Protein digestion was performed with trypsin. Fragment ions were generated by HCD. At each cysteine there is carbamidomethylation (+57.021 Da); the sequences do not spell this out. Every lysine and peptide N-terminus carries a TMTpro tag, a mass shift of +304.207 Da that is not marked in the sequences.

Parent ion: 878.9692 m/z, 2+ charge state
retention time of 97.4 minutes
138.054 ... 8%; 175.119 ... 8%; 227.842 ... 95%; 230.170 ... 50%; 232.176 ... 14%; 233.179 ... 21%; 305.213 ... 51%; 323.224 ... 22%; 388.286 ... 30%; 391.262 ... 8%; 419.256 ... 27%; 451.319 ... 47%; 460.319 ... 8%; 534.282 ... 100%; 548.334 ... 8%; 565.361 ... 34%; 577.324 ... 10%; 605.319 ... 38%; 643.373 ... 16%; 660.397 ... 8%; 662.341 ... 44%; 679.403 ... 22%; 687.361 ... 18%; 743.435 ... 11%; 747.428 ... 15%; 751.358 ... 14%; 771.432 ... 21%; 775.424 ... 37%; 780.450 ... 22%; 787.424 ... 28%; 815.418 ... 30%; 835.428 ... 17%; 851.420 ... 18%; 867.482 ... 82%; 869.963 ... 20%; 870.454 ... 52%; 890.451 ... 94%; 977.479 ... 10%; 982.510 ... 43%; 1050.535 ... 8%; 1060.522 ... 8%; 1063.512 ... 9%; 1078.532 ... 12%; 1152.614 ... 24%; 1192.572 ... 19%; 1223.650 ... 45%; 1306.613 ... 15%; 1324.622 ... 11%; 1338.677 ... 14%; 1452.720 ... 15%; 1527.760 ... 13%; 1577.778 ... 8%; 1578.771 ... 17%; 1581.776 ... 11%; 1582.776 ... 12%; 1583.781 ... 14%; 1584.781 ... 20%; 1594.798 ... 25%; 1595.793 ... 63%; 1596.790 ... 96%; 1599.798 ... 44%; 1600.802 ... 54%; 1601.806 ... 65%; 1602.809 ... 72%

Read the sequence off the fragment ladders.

Precursor m/z = 878.9692, charge = 2+, neutral mass = 1755.924 Da.

y series, reading in from the C-terminus, initial value water plus a proton (19.018):
y1 451.319: +432.301 = K(+304.21)
y2 565.361: +114.042 = N
y3 679.403: +114.042 = N
y4 780.450: +101.047 = T
y5 867.482: +87.032 = S
y6 982.510: +115.028 = D
y8 1152.614: +170.104 = a gap, perhaps A + V, or G + L/I
y9 1223.650: +71.036 = A
y10 1338.677: +115.027 = D
Taking the last y ion from MH+ leaves 418.25 = N with the terminal +304.21

In the b series, reading runs from the N-terminus and begins at a proton (1.007):
b1 419.256: +418.249 = N with the terminal +304.21
b2 534.282: +115.026 = D
b3 605.319: +71.037 = A
b4 662.341: +57.022 = G
b5 775.424: +113.083 = L/I
b6 890.451: +115.027 = D
b7 977.479: +87.028 = S
b8 1078.532: +101.053 = T
b9 1192.572: +114.040 = N
b10 1306.613: +114.041 = N
What is left from the last b ion to MH+ less water: 432.31 = K(+304.21)

The peptide that matches is NDAGIDSTNNK, with a calculated mass of 1755.925 Da. The masses do not tell L from I, so that choice is not read from the ladders.

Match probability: 99%
Peak identities:
- 305.213: intact tag
- 391.262: a(1)
- 419.256: b(1)
- 451.319: y(1)
- 534.282: b(2)
- 548.334: y(2)-NH3
- 565.361: y(2)
- 577.324: a(3)
- 605.319: b(3)
- 662.341: b(4)
- 679.403: y(3)
- 747.428: a(5)
- 775.424: b(5)
- 780.450: y(4)
- 867.482: y(5)
- 869.963: precursor-H2O^2
- 870.454: precursor-NH3^2
- 890.451: b(6)
- 977.479: b(7)
- 982.510: y(6)
- 1050.535: a(8)
- 1060.522: b(8)-H2O
- 1078.532: b(8)
- 1152.614: y(8)
- 1192.572: b(9)
- 1223.650: y(9)
- 1306.613: b(10)
- 1338.677: y(10)